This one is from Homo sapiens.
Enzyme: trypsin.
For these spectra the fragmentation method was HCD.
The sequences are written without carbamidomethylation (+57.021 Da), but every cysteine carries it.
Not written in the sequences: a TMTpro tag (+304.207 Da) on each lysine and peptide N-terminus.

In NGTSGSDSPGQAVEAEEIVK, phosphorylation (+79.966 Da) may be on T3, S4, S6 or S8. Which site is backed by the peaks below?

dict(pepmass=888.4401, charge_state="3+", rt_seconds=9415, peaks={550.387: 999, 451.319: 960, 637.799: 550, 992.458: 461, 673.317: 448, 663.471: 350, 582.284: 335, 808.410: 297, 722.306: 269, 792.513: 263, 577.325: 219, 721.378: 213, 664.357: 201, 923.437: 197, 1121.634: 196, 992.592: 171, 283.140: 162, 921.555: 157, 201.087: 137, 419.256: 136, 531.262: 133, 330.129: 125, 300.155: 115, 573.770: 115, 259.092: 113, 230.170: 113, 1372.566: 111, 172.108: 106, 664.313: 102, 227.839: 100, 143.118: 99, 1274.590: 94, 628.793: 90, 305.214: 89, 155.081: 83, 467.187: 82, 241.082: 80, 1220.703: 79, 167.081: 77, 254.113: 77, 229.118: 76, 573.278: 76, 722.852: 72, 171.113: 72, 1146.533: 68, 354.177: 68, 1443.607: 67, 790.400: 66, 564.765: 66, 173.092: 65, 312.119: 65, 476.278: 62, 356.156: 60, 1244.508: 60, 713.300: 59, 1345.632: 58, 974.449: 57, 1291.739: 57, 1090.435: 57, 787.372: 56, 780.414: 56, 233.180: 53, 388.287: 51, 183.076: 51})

So it is S8: NGTSGSDS[Phospho]PGQAVEAEEIVK. On the basis of b(6) at 808.410 and b(7) at 923.437, the site that fits is S8, not S6. A fit to b(4) at 664.357, b(5) at 721.378 and b(6) at 808.410 is obtained with S8 and not with S4. With the modification on S8 there is a fit to b(3) at 577.325, b(5) at 721.378 and b(6) at 808.410; with it on T3 there is not.

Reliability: 0.99
What each peak is: [(451.319, "y(1) +K"), (550.387, "y(2) +V"), (663.471, "y(3) +I"), (792.513, "y(4) +E"), (921.555, "y(5) +E"), (992.592, "y(6) +A"), (1121.634, "y(7) +E"), (1220.703, "y(8) +V"), (1291.739, "y(9) +A"), (419.256, "b(1) +N"), (476.278, "b(2) +G"), (577.325, "b(3) +T"), (664.357, "b(4) +S"), (721.378, "b(5) +G"), (808.410, "b(6) +S"), (923.437, "b(7) +D"), (1090.435, "b(8) +S[Phospho]"), (1244.508, "b(10) +PG"), (1372.566, "b(11) +Q"), (1443.607, "b(12) +A"), (790.400, "b(6)-H2O"), (992.458, "b(8)-H3PO4"), (1146.533, "b(10)-H3PO4"), (1274.590, "b(11)-H3PO4"), (1345.632, "b(12)-H3PO4"), (780.414, "a(6)"), (143.118, "AV-CO internal"), (155.081, "PG internal"), (171.113, "AV internal"), (173.092, "EA-CO internal"), (183.076, "EA-H2O internal"), (201.087, "EA internal"), (229.118, "VE internal"), (241.082, "EE-H2O internal"), (259.092, "EE internal"), (283.140, "PGQ internal"), (300.155, "AVE internal"), (312.119, "EAE-H2O internal"), (330.129, "EAE internal"), (354.177, "PGQA internal"), (582.284, "PGQAVE internal"), (305.214, "whole tag")]